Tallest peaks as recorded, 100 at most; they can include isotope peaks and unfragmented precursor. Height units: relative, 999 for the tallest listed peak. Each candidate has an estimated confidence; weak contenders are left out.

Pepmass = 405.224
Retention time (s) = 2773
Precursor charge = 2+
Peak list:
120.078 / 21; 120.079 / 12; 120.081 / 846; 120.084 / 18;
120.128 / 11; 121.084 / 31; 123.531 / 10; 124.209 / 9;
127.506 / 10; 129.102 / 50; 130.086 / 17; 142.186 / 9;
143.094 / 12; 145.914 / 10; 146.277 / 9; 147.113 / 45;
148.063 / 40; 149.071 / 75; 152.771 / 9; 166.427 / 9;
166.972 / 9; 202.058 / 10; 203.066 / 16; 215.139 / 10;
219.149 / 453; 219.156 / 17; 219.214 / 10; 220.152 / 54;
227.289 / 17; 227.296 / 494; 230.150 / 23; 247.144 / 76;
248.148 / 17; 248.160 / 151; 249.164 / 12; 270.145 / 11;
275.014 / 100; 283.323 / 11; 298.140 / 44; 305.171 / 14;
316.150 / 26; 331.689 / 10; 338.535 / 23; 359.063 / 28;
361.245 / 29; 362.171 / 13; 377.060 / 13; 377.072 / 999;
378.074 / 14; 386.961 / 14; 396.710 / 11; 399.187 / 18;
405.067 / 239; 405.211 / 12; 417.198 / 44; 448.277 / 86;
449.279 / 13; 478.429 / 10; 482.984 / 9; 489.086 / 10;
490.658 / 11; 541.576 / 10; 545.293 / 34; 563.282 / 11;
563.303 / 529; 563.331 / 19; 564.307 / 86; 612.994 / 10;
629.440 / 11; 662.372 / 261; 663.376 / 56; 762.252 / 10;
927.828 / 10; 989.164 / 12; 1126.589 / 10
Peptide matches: {"FVDSLTK": 0.99}
Modifications: none | Bonds covered: 6 of 6 | From protein: Filamin-A (FLNA, P21333) | Species: Homo sapiens | Precursor neutral mass: 808.433 Da | Cleavage: one end was not made by the enzyme | Stretches of unproven order: none
Matched peaks:
120.081	imm F
121.084	imm F isotope
129.102	y1-H2O
130.086	y1-NH3
147.113	y1
203.066	int(DS)
215.139	int(LT)
219.149	a2
220.152	a2 isotope
230.150	y2-H2O
247.144	b2
248.148	b2 isotope
248.160	y2
249.164	y2 isotope
298.140	int(DSL-H2O)
316.150	int(DSL)
331.689	y6++
361.245	y3
362.171	b3
396.710	parent-NH3++
417.198	int(DSLT)
448.277	y4
449.279	y4 isotope
545.293	y5-H2O
563.303	y5
564.307	y5 isotope
662.372	y6
663.376	y6 isotope

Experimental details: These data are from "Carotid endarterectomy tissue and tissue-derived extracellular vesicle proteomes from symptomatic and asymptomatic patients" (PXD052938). The sample derives from Homo sapiens. The peptides come from proteins digested with trypsin. Mass spectrometer: Orbitrap Exploris 480. Fragmentation method: HCD.